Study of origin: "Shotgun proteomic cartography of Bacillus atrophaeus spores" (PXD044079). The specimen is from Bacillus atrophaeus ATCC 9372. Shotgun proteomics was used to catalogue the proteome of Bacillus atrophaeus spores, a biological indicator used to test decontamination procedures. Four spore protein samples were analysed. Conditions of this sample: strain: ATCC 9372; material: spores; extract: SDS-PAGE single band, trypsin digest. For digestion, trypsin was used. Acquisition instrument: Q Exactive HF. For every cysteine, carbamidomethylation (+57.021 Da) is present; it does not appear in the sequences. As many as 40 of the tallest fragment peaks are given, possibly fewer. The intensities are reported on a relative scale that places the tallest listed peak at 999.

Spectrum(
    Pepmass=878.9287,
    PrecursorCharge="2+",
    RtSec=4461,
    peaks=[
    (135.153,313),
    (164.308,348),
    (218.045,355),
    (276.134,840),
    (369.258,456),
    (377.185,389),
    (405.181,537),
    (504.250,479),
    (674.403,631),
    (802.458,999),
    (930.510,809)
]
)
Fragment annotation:
369.26 b(3)
674.40 b(6)
802.46 b(7)
930.51 b(8)
276.13 y(2)-18
405.18 y(3)-17
Shortlist:
1) RLVSFAQQNM(ox)SGQQF, 90%
Matched intensity: 69%
Backbone bonds with an ion: 4 of 14
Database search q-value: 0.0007
From protein: Small acid-soluble spore protein (Alpha-type SASP) (BATR1942_12520, A0ABM5M0D1)
Protein positions: 57-71
Order taken from the database: R1-V3, S4-A6, N9-F15